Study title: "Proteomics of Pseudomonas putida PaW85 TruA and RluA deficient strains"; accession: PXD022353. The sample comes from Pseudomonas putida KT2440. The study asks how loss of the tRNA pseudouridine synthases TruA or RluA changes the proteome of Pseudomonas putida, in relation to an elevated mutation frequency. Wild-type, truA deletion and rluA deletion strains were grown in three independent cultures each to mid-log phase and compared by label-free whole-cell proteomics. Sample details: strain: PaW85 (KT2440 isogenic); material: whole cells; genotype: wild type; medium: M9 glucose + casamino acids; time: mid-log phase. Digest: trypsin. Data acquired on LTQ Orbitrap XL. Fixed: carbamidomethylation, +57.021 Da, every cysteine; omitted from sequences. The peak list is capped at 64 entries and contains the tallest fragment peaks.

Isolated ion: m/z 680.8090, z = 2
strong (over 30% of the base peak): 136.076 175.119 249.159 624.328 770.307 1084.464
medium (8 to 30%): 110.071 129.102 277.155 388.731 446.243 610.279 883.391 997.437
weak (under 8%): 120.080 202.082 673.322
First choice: LYSNLCCQFR
Assignment confidence: 99%
Mods: only the fixed ones
Molecular formula: C58H89N17O17S2
Explained intensity: 81%
Bond coverage: 6 of 9
Organism: Pseudomonas putida
Peak labels:
- a2, 249.159
- y8, 1084.464
- imm. Y, 136.076
- y5, 770.307
- y1, 175.119
- b2, 277.155
- y6, 883.391
- y4, 610.279
- y7, 997.437
- int SN, 202.082
- imm. F, 120.080